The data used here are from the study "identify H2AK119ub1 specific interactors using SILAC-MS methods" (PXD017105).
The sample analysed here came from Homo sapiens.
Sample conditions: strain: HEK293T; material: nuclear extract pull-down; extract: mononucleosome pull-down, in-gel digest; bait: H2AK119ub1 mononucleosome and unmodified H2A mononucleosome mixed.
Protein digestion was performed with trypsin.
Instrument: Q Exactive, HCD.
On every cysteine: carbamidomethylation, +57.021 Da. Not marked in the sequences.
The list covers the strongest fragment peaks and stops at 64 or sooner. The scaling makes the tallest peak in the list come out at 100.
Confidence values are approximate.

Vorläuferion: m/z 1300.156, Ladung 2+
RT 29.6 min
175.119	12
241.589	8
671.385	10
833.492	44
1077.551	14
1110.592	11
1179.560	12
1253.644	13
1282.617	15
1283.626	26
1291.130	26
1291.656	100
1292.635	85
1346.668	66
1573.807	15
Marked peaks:
175.119,y1
833.492,y7
1077.551,y9
1346.668,y12
1573.807,y14
1179.560,y21(2+)
1253.644,b11
1291.130,precursor-18(2+)
1291.656,precursor-17(2+)
Peptide: QLTQTTHTDKVPGDEDKGINVFR
Reliability: 60%
Competing matches: anything else (40%)